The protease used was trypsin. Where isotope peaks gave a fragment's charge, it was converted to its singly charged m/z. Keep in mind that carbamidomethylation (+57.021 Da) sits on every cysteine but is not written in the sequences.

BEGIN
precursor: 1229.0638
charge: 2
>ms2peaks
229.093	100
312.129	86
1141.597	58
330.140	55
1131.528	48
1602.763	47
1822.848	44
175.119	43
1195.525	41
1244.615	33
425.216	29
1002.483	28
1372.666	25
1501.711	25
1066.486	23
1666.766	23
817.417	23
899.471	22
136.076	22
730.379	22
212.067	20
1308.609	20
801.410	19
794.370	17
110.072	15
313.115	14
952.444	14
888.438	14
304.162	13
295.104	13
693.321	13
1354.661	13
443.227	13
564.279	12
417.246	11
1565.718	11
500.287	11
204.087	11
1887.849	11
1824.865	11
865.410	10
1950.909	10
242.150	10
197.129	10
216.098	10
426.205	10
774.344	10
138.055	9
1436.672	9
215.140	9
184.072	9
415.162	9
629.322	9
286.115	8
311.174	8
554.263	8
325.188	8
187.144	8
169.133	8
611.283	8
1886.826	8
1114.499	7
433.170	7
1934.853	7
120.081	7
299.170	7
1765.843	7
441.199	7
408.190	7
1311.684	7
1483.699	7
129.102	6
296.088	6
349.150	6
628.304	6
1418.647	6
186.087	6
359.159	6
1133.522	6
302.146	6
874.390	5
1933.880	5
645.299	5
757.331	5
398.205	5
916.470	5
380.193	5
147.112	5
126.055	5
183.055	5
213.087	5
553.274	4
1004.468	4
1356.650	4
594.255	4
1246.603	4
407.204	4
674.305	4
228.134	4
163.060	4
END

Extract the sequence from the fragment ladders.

The 2+ precursor at m/z 1229.0638 corresponds to a neutral mass of 2456.113 Da.

Reading from the C-terminal end, the y series starts at water plus a proton (19.018):
y1 175.119: +156.101 = R
y2 304.162: +129.043 = E
y3 417.246: +113.084 = L/I
y4 564.279: +147.033 = M(+15.99)
y5 693.321: +129.042 = E
y6 794.370: +101.049 = T
y7 865.410: +71.040 = A
y8 952.444: +87.034 = S
y9 1066.486: +114.042 = N
y10 1195.525: +129.039 = E
y11 1308.609: +113.084 = L/I
y12 1436.672: +128.063 = Q
y13 1565.718: +129.046 = E
y14 1666.766: +101.048 = T
Last y ion to MH+: 790.35 = an unresolved gap

b series, read from the N-terminus, beginning at a proton (1.007):
b2 229.093: +228.086 = maybe M + P, or N + N; order not shown
b3 330.140: +101.047 = T
b4 443.227: +113.087 = L/I
b6 628.304: +185.077 = maybe A + N, or G + Q; order not shown

Joining the ladders at b 628.304 and y 1666.766: 163.06 = Y

Putting the steps together: <228.086>TL<185.077>YTEQLENSATEM(ox)LER. This is not a full sequence. Each L may be isoleucine.

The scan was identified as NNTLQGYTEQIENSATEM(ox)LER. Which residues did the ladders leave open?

Gap 228.086 -> NN (228.086)
Gap 185.077 -> QG (185.080)
The whole peptide comes to 2456.113 Da, against 2456.113 measured.

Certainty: near certain
Annotation: 136.076 = immonium Y | 175.119 = y1 | 186.087 = QG internal | 187.144 = TL-CO internal | 197.129 = TL-H2O internal | 212.067 = b2-NH3 | 215.140 = TL internal | 216.098 = NT internal | 229.093 = b2 | 242.150 = LQ internal | 299.170 = LQG internal | 302.146 = a3 | 304.162 = y2 | 312.129 = b3-H2O | 313.115 = b3-NH3 | 330.140 = b3 | 349.150 = QGY internal | 359.159 = TEQ internal | 417.246 = y3 | 425.216 = b4-H2O | 443.227 = b4 | 500.287 = y4-CH4SO | 553.274 = b5-H2O | 554.263 = b5-NH3 | 564.279 = y4 | 611.283 = b6-NH3 | 628.304 = b6 | 629.322 = y5-CH4SO | 693.321 = y5 | 774.344 = b7-NH3 | 794.370 = y6 | 801.410 = y7-CH4SO | 865.410 = y7 | 888.438 = y8-CH4SO | 952.444 = y8 | 1002.483 = y9-CH4SO | 1066.486 = y9 | 1131.528 = y10-CH4SO | 1195.525 = y10 | 1244.615 = y11-CH4SO | 1308.609 = y11 | 1372.666 = y12-CH4SO | 1418.647 = y12-H2O | 1436.672 = y12 | 1501.711 = y13-CH4SO | 1565.718 = y13 | 1602.763 = y14-CH4SO | 1666.766 = y14 | 1822.848 = y16-CH4SO | 1886.826 = y16 | 1950.909 = y17-CH4SO